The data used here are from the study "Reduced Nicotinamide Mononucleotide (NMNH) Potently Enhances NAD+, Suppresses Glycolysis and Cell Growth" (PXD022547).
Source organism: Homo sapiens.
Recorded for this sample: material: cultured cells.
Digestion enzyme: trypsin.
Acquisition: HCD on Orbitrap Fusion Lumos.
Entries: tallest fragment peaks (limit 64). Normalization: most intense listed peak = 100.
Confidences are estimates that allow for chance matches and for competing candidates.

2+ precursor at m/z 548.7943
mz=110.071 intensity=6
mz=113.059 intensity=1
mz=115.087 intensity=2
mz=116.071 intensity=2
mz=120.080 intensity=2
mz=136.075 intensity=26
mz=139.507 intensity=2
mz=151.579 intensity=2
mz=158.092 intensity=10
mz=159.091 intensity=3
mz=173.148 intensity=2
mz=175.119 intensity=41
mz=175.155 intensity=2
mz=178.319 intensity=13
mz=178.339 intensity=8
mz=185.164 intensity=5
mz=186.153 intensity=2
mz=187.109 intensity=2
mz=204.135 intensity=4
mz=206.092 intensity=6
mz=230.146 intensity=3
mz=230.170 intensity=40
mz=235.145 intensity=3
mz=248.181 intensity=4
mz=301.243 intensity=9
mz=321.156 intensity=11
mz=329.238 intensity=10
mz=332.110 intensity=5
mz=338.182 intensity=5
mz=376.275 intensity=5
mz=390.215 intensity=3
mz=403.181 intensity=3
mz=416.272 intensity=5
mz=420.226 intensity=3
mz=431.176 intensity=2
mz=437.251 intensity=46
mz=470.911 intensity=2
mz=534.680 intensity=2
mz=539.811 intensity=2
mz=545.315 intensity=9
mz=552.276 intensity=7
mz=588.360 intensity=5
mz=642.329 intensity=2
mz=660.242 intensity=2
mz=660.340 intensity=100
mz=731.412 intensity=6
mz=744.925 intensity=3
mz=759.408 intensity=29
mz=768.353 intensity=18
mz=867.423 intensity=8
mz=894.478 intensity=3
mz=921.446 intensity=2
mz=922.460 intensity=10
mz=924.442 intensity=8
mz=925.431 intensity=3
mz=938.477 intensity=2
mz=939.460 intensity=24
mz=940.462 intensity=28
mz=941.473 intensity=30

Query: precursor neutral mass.
1095.574 Da. Working: subtract the proton mass 1.00728 from the m/z, then multiply by 2.

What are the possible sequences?
(+229.16)-VSEDVYR
P(correct): 99%

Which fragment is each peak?
175.119 -> y1, 338.182 -> y2, 437.251 -> y3, 552.276 -> y4, 768.353 -> y6, 329.238 -> b1, 416.272 -> b2, 545.315 -> b3, 660.340 -> b4, 759.408 -> b5, 158.092 -> y1-NH3, 321.156 -> y2-NH3, 420.226 -> y3-NH3, 642.329 -> b4-H2O, 301.243 -> a1, 731.412 -> a5, 332.110 -> int(SED), 431.176 -> int(SEDV), 136.075 -> Y immonium, 230.170 -> intact tag

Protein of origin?
Carnitine O-acetyltransferase (CRAT, P43155), residues 295 to 301.

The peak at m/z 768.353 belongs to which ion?
m/z 768.353 is y6: the last 6 residues (SEDVYR), charge 1+.

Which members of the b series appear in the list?
b1, b2, b3, b4 and b5.

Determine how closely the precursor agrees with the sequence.
Calculation gives m/z 548.7954, hence an error of -2.1 ppm.